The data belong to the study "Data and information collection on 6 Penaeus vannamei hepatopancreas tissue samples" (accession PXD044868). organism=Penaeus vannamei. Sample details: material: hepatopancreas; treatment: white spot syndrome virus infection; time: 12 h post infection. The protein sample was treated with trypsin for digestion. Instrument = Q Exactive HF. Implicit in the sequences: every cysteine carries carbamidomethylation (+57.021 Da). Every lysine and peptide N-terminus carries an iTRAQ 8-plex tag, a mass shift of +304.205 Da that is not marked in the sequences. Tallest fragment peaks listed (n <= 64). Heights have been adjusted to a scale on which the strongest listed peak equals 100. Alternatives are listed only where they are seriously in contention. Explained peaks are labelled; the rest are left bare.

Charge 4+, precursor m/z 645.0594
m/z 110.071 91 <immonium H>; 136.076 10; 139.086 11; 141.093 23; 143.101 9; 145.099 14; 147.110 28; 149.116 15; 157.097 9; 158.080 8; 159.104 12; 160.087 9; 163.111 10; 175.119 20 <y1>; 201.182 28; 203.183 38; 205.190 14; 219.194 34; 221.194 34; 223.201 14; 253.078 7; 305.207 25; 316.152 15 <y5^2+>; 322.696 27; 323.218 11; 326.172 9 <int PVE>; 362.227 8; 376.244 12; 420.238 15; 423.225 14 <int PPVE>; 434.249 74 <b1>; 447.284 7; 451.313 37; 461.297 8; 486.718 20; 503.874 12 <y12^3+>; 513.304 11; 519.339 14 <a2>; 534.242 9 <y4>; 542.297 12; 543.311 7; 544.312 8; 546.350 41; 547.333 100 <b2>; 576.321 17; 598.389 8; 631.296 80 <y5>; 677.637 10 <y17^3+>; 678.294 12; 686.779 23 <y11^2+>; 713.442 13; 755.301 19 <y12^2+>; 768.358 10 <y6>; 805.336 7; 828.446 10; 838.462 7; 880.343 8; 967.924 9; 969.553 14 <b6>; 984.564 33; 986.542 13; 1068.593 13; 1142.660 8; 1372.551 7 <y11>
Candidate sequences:
1) ELPPVEVHSCDQNHPCQAR (prob. 99%)
Modified residues: only the fixed ones; Molecular formula: C100[13C]7H169N34[15N]O35S2; Theoretical neutral mass: 2576.2167 Da; Precursor error: -3.2 ppm; Share of listed intensity explained: 42%; Bonds covered: 9 of 18; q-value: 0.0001; Measured neutral mass: 2576.208 Da; Residues the ladder does not order: P3-E6, S9-N13, C16-A18